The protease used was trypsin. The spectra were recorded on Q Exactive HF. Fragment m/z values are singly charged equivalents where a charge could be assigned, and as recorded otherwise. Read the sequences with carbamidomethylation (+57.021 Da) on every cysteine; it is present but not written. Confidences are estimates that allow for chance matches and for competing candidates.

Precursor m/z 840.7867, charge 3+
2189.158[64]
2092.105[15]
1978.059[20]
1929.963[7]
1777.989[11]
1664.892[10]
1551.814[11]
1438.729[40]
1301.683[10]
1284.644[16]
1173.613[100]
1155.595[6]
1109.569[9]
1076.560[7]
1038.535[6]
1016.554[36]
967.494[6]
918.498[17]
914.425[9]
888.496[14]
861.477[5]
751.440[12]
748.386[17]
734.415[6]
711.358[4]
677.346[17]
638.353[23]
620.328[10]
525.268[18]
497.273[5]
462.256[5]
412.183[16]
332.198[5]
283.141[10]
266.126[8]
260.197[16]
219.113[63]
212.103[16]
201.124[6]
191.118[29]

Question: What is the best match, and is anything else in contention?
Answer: {"FALPNAEILIHQPSAGLAGSASDIK": "very high, 99%"}

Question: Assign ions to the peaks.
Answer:
m/z 191.12: a2
m/z 212.10: internal-PN
m/z 219.11: b2
m/z 260.20: y2
m/z 266.13: internal-HQ
m/z 283.14: internal-PNA
m/z 332.20: b3
m/z 412.18: internal-PNAE
m/z 462.26: y4
m/z 497.27: internal-PSAGLA
m/z 525.27: internal-PNAEI
m/z 620.33: y6
m/z 638.35: internal-PNAEIL
m/z 677.35: y7
m/z 711.36: y15-NH3²⁺
m/z 748.39: y8
m/z 861.48: y9
m/z 918.50: y10
m/z 1076.56: y12
m/z 1155.60: y13-H2O
m/z 1173.61: y13
m/z 1284.64: y14-NH3
m/z 1301.68: y14
m/z 1438.73: y15
m/z 1551.81: y16
m/z 1664.89: y17
m/z 1777.99: y18
m/z 1978.06: y20
m/z 2092.11: y21
m/z 2189.16: y22

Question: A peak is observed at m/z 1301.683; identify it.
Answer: Peak at m/z 1301.683, assigned y14: the last 14 residues (QPSAGLAGSASDIK), charge 1+.

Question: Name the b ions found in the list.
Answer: b2 and b3.